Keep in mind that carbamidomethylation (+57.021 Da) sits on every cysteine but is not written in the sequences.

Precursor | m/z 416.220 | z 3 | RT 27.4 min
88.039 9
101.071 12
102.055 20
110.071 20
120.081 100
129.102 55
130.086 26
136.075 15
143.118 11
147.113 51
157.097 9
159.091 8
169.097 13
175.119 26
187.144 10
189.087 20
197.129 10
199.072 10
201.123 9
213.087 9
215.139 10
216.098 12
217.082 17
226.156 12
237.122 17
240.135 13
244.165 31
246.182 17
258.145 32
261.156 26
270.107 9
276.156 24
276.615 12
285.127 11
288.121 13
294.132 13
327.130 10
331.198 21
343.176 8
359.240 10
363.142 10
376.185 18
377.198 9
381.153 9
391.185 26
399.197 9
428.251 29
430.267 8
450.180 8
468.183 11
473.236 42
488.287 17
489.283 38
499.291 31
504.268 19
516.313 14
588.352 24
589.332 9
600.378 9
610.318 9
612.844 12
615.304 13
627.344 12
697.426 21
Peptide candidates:
* KGELAQFPDGGK [secure]
Elemental formula: C55H87N15O18 | Matched intensity: 42% | Bond coverage: 7 of 11 | Protein: NADH-cytochrome b5 reductase (TGME49_262910, A0A125YK00) | Protein's organism: Toxoplasma gondii | Order not fixed by the main ion series: K1-L4
Peak assignments:
147.113 → y1
261.156 → y3
376.185 → y4
473.236 → y5
237.122 → y5^2
428.251 → b4
499.291 → b5
627.344 → b6
129.102 → y1-H2O
130.086 → y1-NH3
169.097 → b2-NH3
610.318 → b6-NH3
270.107 → internal PDG
327.130 → internal PDGG
88.039 → immonium D
101.071 → immonium Q
102.055 → immonium E
120.081 → immonium F

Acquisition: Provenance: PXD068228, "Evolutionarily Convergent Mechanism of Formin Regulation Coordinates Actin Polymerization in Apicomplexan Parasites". The biological source of the sample is Toxoplasma gondii ME49. Sample conditions: strain: ME49; extract: in-gel tryptic digest. Cleavage enzyme: trypsin. These spectra were measured on Orbitrap Eclipse.